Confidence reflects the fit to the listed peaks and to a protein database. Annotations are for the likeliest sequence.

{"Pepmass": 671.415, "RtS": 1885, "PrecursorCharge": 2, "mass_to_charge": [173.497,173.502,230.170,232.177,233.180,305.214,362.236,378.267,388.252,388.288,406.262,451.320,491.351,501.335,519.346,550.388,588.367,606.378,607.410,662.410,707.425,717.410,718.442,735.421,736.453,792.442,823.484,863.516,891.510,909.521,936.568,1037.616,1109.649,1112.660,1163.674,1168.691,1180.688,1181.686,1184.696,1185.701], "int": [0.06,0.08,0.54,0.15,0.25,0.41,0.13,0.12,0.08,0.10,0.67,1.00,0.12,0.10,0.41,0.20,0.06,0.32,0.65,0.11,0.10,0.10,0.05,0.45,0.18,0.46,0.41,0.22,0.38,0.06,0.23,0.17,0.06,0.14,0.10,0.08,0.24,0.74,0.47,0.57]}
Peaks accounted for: 451.320 (y1 +K[+304.2071]), 550.388 (y2 +V), 607.410 (y3 +G), 736.453 (y4 +E), 823.484 (y5 +S), 936.568 (y6 +L), 406.262 (b1 +[+304.2071]-T), 519.346 (b2 +L), 606.378 (b3 +S), 735.421 (b4 +E), 792.442 (b5 +G), 891.510 (b6 +V), 718.442 (y4-H2O), 501.335 (b2-H2O), 588.367 (b3-H2O), 717.410 (b4-H2O), 378.267 (a1), 491.351 (a2), 707.425 (a4), 863.516 (a6), 662.410 (prec-H2O++), 305.214 (intact tag)
ID: [+304.2071]-TLSEGVK[+304.2071]
Match confidence: 0.99
Share of listed intensity explained: 63% | Bond coverage: 6 of 6 | Precursor neutral mass: 1340.815 Da | Residues whose order the peaks leave open: none

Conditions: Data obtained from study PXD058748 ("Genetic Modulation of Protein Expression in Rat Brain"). The sample comes from Rattus norvegicus. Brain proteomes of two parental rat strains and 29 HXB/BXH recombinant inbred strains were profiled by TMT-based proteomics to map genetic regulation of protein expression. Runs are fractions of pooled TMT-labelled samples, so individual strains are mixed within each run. Experimental condition: material: whole brain. Proteolysis: trypsin. Instrument used: Orbitrap Fusion. Fragmentation used: HCD.